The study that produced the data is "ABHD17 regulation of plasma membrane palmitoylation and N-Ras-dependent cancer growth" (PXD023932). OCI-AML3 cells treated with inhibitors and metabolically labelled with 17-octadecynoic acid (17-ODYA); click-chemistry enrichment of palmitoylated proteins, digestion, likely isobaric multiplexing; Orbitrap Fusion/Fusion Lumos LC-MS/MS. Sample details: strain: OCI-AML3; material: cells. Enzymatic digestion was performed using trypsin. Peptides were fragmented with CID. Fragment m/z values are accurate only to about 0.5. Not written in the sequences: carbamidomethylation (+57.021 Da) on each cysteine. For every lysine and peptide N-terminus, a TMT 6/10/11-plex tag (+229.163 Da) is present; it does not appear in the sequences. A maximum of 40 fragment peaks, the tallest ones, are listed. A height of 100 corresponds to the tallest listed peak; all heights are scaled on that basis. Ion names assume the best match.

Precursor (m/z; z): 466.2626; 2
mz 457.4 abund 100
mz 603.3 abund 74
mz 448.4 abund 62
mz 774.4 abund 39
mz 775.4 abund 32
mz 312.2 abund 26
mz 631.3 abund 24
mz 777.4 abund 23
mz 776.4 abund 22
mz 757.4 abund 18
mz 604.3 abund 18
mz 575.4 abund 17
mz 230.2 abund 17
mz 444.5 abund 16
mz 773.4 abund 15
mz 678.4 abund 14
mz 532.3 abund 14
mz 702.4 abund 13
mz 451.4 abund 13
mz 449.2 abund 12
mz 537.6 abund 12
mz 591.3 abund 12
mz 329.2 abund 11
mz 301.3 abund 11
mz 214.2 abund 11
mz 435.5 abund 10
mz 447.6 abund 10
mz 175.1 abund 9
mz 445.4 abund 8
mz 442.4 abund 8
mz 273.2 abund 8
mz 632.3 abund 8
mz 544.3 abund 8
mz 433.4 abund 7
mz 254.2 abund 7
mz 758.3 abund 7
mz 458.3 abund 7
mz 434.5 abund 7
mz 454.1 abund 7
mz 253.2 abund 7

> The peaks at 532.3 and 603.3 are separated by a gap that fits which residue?
The gap is 71.0, which matches alanine (A), residue mass 71.0.

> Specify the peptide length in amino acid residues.
8 residues long.

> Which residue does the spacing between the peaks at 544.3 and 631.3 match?
The gap equals 87.0 and corresponds to serine (S), which has a residue mass of 87.0.

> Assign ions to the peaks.
ion	m/z
b(5)	603.3
y(3)-NH3	312.2
y(7)	631.3
b(7)	757.4
b(5) isotope	604.3
a(5)	575.4
b(4)	532.3
y(3)	329.2
b(1)	301.3
y(2)-H2O	214.2
y(1)	175.1
a(1)	273.2
y(7) isotope	632.3
y(6)	544.3
b(7) isotope	758.3

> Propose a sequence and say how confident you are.
ASSGAPGR
Est. probability: 99%

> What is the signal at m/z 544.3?
The ion at m/z 544.3 is y(6), corresponding to the last 6 residues (SGAPGR), charge 1+.